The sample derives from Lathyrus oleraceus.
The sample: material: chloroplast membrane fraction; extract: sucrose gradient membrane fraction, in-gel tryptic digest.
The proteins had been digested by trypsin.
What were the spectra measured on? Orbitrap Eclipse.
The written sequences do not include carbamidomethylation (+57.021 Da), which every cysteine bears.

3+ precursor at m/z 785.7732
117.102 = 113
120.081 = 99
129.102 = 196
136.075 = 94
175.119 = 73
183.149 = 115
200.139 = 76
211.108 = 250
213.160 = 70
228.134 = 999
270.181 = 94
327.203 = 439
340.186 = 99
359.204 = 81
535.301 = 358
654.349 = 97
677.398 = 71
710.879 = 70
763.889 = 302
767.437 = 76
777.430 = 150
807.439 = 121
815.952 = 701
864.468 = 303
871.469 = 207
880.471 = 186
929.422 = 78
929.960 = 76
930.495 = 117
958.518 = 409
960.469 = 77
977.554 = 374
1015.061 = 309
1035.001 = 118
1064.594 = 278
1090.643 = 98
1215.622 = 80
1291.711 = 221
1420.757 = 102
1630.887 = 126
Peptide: VQVIGVEPLESNILSGGKPGPHK
Certainty: near certain
Modifications: none; Molecular formula: C105H175N29O32; Calculated monoisotopic mass: 2354.2958 Da; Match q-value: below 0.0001; From protein: Cysteine synthase (KIW84_073094, A0A9D4VMZ2); Residues: 263-285; Species: Pisum sativum
Matched peaks: 129.102: y1-H2O; 200.139: a2; 211.108: b2-NH3; 213.160: int. VI; 228.134: b2; 270.181: int. VIG; 327.203: b3; 340.186: int. EPL; 535.301: y5; 654.349: int. PLESNI; 710.879: y14++; 777.430: y8; 807.439: y16-NH3++; 815.952: y16++; 864.468: y9; 871.469: y17-H2O++; 880.471: y17++; 958.518: y19++; 977.554: y10; 1015.061: y20++; 1064.594: b10; 1090.643: y11; 1291.711: y13; 1420.757: y14; 1630.887: y16